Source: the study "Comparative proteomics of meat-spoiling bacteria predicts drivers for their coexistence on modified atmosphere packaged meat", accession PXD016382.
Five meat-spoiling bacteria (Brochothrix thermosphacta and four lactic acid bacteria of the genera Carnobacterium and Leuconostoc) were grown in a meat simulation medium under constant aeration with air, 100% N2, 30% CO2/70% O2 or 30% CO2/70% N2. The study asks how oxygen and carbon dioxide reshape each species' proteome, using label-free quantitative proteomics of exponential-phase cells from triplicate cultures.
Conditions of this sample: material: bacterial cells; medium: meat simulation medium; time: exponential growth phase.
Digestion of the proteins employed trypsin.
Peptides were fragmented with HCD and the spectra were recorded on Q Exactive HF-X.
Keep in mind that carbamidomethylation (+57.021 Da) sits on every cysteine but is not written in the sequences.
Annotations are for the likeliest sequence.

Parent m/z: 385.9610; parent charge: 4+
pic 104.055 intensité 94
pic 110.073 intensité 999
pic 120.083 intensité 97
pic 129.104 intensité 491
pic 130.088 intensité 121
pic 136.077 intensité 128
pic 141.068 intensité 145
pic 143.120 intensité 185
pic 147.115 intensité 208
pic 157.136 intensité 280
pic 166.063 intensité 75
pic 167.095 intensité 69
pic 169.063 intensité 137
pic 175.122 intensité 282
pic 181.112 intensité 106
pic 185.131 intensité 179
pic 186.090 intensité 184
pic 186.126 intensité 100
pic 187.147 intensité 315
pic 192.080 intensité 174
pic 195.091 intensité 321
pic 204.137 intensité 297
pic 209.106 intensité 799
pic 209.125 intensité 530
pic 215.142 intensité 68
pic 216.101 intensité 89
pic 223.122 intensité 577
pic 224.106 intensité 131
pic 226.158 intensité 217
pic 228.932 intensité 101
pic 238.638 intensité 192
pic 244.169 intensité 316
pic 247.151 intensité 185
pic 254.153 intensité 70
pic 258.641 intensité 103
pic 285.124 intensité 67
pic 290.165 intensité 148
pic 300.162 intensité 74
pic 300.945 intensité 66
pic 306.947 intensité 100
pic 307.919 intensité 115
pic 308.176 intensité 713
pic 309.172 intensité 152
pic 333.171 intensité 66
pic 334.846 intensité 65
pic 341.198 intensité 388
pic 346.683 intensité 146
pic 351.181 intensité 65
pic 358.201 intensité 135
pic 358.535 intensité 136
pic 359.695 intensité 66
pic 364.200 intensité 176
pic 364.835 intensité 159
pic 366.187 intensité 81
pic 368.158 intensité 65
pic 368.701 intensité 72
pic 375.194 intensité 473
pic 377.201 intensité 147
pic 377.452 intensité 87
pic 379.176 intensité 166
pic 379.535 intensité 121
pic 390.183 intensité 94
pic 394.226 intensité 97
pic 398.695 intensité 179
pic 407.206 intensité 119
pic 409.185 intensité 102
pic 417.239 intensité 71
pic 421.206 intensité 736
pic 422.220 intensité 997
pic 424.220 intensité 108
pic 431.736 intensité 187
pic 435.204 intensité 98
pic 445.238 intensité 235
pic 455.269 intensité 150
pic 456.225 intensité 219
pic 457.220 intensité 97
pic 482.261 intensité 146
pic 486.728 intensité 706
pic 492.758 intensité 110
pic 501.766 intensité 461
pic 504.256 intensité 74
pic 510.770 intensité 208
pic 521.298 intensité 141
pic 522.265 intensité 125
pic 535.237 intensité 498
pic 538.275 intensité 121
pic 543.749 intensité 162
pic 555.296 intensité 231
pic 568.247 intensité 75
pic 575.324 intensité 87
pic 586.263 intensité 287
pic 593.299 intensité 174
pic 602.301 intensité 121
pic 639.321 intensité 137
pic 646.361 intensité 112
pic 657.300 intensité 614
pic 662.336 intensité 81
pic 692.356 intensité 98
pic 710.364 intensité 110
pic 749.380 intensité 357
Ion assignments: 147.115 = y1 +K | 204.137 = y2 +G | 341.198 = y3 +H | 456.225 = y4 +D | 555.296 = y5 +V | 692.356 = y6 +H | 346.683 = y6 2+ | 749.380 = y7 +G | 375.194 = y7 2+ | 431.736 = y8 2+ +I | 482.261 = y9 2+ +T | 510.770 = y10 2+ +G | 209.106 = b2 +AH | 308.176 = b3 +V | 422.220 = b4 +N | 129.104 = y1-H2O | 130.088 = y1-NH3 | 186.126 = y2-H2O | 366.187 = y7-H2O 2+ | 501.766 = y10-H2O 2+ | 290.165 = b3-H2O | 662.336 = b7-NH3 | 181.112 = a2 | 394.226 = a4 | 351.181 = int(HVN) | 409.185 = int(GHVD) | 110.073 = imm(H)
Likeliest peptide: AHVNVGTIGHVDHGK, 99%
Formula: C66H105N23O20
Precursor mass error: +15.7 ppm
Protein match: Elongation factor Tu (tuf, A0A1D2KGU1)
Order not fixed by the main ion series: A1-H2